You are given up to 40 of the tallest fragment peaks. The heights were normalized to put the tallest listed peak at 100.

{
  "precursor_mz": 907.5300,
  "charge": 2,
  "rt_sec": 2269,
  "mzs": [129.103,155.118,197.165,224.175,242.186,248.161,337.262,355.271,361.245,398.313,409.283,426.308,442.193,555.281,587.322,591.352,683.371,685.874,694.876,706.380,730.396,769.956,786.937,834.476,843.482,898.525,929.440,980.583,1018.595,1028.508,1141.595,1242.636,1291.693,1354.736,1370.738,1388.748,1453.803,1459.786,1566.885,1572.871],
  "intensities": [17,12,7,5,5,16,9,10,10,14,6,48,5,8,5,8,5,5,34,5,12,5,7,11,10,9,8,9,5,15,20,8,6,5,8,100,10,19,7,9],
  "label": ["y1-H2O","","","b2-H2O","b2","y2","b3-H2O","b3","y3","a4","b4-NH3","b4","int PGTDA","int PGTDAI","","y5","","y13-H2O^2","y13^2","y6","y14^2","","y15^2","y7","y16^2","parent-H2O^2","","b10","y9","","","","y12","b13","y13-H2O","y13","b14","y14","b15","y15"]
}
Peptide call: KLLAPGTDAIKDMVITK (near certain)
Modifications: none | Calculated monoisotopic mass: 1813.0383 Da | Precursor error: +3.9 ppm | Bonds covered: 12 of 16 | Measured neutral mass: 1813.045 Da | Order not shown by the fragments: G6-D8, A9-I10, T16-K17

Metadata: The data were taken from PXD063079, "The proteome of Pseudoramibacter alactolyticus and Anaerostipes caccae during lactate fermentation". Organisms in this study: Anaerostipes caccae and Pseudoramibacter alactolyticus. Recorded for this sample: material: cells; time: mid-exponential phase. Digestion protease: trypsin. How were the spectra acquired? On Q Exactive, using HCD.